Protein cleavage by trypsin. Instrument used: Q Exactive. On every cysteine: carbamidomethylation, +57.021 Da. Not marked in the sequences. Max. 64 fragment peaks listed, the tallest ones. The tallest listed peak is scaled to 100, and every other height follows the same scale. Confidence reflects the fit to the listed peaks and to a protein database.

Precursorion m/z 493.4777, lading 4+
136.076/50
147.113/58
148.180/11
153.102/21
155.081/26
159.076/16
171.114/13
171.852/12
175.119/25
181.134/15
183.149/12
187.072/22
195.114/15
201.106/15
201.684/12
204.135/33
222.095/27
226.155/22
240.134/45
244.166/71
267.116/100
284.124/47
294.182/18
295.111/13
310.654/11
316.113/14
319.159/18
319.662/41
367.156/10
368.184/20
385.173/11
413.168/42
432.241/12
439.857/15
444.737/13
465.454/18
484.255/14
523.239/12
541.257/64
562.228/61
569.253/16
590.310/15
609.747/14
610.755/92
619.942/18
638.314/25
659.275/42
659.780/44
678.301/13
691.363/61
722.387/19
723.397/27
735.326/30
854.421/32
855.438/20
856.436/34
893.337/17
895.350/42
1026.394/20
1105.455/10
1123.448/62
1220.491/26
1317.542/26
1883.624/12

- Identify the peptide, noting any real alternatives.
  IPGEEKPPPMCGHCSFK
Reliability: 0.99
Runners-up: none

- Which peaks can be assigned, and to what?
  y10++ 610.755; y9 1123.448; y9++ 562.228; y1 147.113; PGE internal 284.124; y11++ M+1 659.780; y11++ 659.275; y7 895.350; PGEE internal 413.168; y6 735.326; y11 1317.542; y10 1220.491; PGEEKP internal 638.314; y8 1026.394; b6-NH3++ 319.159; y16+++ 619.942; y2 294.182; y11+++ 439.857; GEE internal 316.113; y5 678.301; y4-H2O 523.239; a2 183.149